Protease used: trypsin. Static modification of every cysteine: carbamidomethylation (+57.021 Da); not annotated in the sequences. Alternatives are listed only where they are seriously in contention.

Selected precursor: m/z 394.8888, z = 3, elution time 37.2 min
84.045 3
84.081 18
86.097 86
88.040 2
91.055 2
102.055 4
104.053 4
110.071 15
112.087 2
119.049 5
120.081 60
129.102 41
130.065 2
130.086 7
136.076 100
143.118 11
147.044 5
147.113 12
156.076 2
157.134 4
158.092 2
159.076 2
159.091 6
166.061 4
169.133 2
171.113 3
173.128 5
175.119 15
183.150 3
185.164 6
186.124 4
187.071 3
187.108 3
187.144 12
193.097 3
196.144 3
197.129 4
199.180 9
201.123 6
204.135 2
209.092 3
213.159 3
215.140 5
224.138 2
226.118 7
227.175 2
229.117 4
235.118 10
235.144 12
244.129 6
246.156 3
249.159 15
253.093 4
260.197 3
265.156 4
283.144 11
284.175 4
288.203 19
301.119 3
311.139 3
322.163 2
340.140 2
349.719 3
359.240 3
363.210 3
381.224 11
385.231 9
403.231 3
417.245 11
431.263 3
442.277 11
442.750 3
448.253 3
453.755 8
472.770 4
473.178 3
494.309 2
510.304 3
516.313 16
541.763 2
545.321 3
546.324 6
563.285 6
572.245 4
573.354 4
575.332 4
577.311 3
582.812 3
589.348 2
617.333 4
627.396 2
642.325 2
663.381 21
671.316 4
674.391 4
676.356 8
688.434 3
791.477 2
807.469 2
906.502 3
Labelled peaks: 175.12 is y1 | 288.20 is y2 | 417.25 is y3 | 516.31 is y4 | 663.38 is y5 | 791.48 is y6 | 906.50 is y7 | 453.76 is y7^2+ | 158.09 is y1-17 | 249.16 is a2 | 201.12 is int(ID-28) | 229.12 is int(ID) | 244.13 is int(DK) | 84.05 is immonium E-18 | 84.08 is immonium K-17 | 86.10 is immonium L/I | 88.04 is immonium D | 102.06 is immonium E | 112.09 is immonium R-17 | 120.08 is immonium F | 136.08 is immonium Y
Plausible peptides: {"YIDKFVELR": "very strong"}
Elemental formula: C56H87N13O15
Calculated monoisotopic mass: 1181.6445 Da
Mass error: +0.1 ppm
Share of listed intensity explained: 50%
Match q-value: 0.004
Neutral mass: 1181.645 Da
Order taken from the database: Y1-I2